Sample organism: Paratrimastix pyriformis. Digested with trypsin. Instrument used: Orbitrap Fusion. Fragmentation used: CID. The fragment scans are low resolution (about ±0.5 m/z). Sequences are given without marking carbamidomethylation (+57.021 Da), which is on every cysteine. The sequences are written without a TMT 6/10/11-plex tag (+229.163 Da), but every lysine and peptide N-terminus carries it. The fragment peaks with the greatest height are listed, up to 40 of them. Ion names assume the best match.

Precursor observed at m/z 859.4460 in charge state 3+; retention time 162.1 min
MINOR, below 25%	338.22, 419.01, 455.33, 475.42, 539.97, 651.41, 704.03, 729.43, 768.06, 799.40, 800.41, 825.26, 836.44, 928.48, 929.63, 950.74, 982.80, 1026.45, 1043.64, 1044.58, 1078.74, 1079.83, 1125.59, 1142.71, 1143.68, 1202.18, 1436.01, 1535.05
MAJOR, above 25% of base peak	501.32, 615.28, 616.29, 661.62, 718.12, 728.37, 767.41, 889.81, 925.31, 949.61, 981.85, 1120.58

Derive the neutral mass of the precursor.
A neutral mass of 2575.316 Da follows from (m/z − 1.00728) × 3.

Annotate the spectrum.
338.22 is y2, 501.32 is y3, 615.28 is y4, 728.37 is y5, 799.40 is y6, 928.48 is y7, 1043.64 is y8, 1142.71 is y9, 455.33 is b3, 651.41 is b5, 836.44 is b7, 419.01 is b7++, 949.61 is b8, 475.42 is b8++, 1078.74 is b9, 539.97 is b9++, 661.62 is b11++, 718.12 is b12++, 767.41 is b13++, 825.26 is b14++, 889.81 is b15++, 925.31 is b16++, 981.85 is b17++, 1026.45 is y8-NH3, 1125.59 is y9-NH3, 616.29 is y4 isotope, 729.43 is y5 isotope, 800.41 is y6 isotope, 929.63 is y7 isotope, 950.74 is b8 isotope, 1044.58 is y8 isotope, 1079.83 is b9 isotope

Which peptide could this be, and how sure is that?
GPAPVNAIEQDIVDEAINYYR
Estimated probability: 0.99
Other possibilities: n/a

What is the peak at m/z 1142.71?
Ion y9 is the peak at m/z 1142.71: the last 9 residues (VDEAINYYR), charge 1+.